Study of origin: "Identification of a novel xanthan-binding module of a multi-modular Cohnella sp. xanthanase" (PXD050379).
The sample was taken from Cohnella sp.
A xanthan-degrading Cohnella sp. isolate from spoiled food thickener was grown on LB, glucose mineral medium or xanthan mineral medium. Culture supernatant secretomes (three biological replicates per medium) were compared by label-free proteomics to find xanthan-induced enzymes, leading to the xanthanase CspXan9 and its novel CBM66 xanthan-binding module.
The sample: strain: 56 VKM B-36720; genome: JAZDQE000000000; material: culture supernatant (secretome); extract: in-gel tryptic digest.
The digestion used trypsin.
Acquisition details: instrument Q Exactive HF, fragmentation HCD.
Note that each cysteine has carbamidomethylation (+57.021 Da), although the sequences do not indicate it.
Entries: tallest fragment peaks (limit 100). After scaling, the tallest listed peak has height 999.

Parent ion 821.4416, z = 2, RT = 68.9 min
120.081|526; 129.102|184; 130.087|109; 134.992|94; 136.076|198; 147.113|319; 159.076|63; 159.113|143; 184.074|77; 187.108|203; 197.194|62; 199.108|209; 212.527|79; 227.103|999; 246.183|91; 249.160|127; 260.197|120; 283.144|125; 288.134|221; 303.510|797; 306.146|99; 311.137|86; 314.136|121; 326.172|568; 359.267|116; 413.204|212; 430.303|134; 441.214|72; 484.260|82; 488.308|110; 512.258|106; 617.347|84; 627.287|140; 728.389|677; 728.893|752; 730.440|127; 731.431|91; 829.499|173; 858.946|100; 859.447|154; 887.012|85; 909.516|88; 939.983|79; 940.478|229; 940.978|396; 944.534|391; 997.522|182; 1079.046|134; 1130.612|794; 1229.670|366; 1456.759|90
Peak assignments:
y1 +K	147.113
y2 +I	260.197
y3 +V	359.267
y4 +E	488.308
y5 +E	617.347
y6 +L	730.440
y7 +V	829.499
y8 +D	944.534
y9 +W	1130.612
y10 +V	1229.670
y12²⁺ +PE	728.389
b2 +VS	187.108
b4 +PE	413.204
y1-H2O	129.102
y1-NH3	130.087
a2	159.113
SPE internal	314.136
PEV internal	326.172
y12²⁺ isotope	728.893
Candidate peptides:
1. VSPEVWDVLEEVIK [0.99]
Elemental formula: C76H120N16O24; Error: +1.5 ppm; Matched intensity: 48%; Backbone bonds with an ion: 11 of 13; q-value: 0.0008; Observed mass: 1640.869 Da; Order taken from the database: V1-S2, P3-E4